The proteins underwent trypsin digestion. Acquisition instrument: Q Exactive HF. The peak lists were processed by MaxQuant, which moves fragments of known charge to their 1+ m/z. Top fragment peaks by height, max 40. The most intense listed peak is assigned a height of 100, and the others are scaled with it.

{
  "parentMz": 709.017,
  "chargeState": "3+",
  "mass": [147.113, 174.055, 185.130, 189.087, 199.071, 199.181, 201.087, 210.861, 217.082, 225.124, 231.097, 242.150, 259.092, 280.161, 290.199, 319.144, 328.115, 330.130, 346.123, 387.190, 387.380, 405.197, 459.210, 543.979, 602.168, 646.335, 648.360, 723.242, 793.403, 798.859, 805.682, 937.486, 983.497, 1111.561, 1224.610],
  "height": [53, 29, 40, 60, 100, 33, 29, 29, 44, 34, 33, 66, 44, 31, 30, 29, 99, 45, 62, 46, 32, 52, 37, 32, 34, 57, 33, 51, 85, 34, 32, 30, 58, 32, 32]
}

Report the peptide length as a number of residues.
It has 17 residues.

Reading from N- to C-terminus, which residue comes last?
K (lysine).

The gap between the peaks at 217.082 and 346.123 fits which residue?
The difference is 129.041, which corresponds to glutamate (E), residue mass 129.043.

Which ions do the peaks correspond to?
* 147.11 = y1
* 185.13 = int(LA)
* 189.09 = a2
* 199.07 = b2-H2O
* 201.09 = int(AE)
* 217.08 = b2
* 231.10 = int(TE)
* 242.15 = int(LQ)
* 259.09 = int(EE)
* 328.12 = b3-H2O
* 330.13 = int(AEE)
* 346.12 = b3
* 387.19 = y3-H2O
* 405.20 = y3
* 459.21 = b4
* 646.34 = y5
* 793.40 = y6
* 983.50 = y7
* 1111.56 = y8
* 1224.61 = y9

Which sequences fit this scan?
* DTELAEELLQW(kyn)FLQEEK | probable, 90%

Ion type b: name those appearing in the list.
b2, b3 and b4.

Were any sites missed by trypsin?
None present.